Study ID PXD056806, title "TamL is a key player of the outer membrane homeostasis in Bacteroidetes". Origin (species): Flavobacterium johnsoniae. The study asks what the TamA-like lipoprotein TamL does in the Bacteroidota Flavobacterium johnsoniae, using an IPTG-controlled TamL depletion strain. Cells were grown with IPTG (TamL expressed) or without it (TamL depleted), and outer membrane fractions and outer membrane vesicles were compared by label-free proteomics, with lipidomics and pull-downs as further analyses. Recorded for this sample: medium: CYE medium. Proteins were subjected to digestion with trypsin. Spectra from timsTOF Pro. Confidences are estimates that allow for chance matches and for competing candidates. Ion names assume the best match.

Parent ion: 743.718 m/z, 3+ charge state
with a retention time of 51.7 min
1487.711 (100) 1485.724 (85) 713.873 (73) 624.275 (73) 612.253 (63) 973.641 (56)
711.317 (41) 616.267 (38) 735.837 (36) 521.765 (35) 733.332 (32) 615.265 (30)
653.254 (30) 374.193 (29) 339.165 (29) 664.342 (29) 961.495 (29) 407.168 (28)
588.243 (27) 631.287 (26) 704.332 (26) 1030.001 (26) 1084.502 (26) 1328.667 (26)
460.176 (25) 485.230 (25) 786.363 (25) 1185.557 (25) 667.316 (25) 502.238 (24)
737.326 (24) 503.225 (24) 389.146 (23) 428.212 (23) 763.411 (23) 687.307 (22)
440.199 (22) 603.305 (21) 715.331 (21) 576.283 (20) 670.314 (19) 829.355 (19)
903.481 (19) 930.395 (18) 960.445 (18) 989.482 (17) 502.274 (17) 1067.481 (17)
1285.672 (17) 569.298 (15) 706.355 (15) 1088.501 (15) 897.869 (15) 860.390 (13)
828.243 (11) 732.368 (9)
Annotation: 521.765: y9^2+, 664.342: y12^2+ +PST, 713.873: y13^2+ +V, 763.411: y14^2+ +V, 1030.001: y18^2+, 576.283: b5, 704.332: b6 +Q, 1487.711: b13, 687.307: b6-17, 786.363: b7-17, 428.212: int SPKD
Candidates, best first: {"VANYQQVVPSTWNASPKDPK": "good"}
Formula: C100H153N27O31 | Calculated mass: 2228.1226 Da